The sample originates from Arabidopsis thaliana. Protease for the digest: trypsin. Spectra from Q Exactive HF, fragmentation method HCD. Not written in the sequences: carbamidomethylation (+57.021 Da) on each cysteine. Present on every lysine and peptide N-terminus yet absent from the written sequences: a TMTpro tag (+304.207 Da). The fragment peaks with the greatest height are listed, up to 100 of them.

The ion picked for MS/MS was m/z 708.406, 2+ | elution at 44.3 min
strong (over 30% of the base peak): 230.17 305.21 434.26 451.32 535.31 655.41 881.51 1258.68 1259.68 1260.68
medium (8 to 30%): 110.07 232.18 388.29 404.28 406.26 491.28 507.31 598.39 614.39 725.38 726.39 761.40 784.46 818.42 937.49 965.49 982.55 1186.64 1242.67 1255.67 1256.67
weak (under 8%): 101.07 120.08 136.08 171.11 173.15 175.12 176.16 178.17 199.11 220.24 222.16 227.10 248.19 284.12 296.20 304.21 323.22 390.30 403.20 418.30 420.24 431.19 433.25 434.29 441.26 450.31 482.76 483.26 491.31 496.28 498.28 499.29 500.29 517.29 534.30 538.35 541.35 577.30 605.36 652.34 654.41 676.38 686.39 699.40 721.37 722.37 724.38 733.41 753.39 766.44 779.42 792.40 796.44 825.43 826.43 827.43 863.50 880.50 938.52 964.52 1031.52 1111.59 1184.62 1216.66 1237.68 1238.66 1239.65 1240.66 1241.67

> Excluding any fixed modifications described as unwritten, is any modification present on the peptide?
Negative.

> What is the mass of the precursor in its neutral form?
It is 1414.797 Da, since (m/z − 1.00728) × 2 gives that value.

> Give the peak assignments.
  451.32 y1 +K
  598.39 y2 +F
  655.41 y3 +G
  784.46 y4 +E
  881.51 y5 +P
  441.26 y5^2
  982.55 y6 +T
  434.26 b1 +E
  535.31 b2 +T
  761.40 b4 +PE
  818.42 b5 +G
  965.49 b6 +F
  434.29 y1-NH3
  766.44 y4-H2O
  863.50 y5-H2O
  517.29 b2-H2O
  406.26 a1
  507.31 a2
  733.41 a4
  937.49 a6
  699.40 p-H2O^2
  171.11 int(TP-CO)
  199.11 int(TP)
  227.10 int(PE)
  284.12 int(PEG)
  431.19 int(PEGF)
  120.08 Imm-F
  305.21 intact tag

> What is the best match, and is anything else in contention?
ETPEGFK (very high)

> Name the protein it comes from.
UDP-glucose 6-dehydrogenase 2 (UGD2, Q9LIA8), residues 180 to 186 (not unique: other genes encoding it, 2).